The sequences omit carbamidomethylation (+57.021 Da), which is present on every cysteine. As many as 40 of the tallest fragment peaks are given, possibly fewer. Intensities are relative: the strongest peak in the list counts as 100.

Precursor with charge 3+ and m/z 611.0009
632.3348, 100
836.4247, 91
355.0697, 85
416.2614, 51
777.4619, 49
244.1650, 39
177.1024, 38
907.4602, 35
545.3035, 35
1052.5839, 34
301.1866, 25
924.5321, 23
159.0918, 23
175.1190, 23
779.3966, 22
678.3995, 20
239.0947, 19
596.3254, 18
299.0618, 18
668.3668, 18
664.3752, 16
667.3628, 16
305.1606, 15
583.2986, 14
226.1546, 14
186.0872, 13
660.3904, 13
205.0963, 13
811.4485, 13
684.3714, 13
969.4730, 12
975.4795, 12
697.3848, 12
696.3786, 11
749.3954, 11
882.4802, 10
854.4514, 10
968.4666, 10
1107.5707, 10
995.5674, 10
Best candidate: IGAIHSVVFAGFSEGALR
Probability correct: 75%
Could also be: LGAIHSVVFAGFSEGALR - 25%
Labelled peaks (best match):
- y1+, 175.1190
- int(GF-CO), 177.1024
- int(GF), 205.0963
- y4+, 416.2614
- y5+, 545.3035
- y6+, 632.3348
- b7+, 678.3995
- b8+, 777.4619
- y7+, 779.3966
- y8+, 836.4247
- y9+, 907.4602
- b9+, 924.5321
- b10+, 995.5674
- b11+, 1052.5839
Probably mixed in: HGIFQLYDWAGNLHR (3+, m/z 609.64): b5+ 583.2986, y5+ 596.3254, y6+ 667.3628, b6+ 696.3786, y8+ 968.4666

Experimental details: The sample was obtained from Aquifex aeolicus. Cells lysed, total soluble and membrane proteins solubilised in 5% SDS, trypsin digested on S-Trap micro columns; nano-LC C18 (EASY-spray) on Q Exactive Plus, top-10 data-dependent acquisition, Proteome Discoverer/Sequest search. Proteins were proteolysed with trypsin. Fragmentation was carried out by HCD.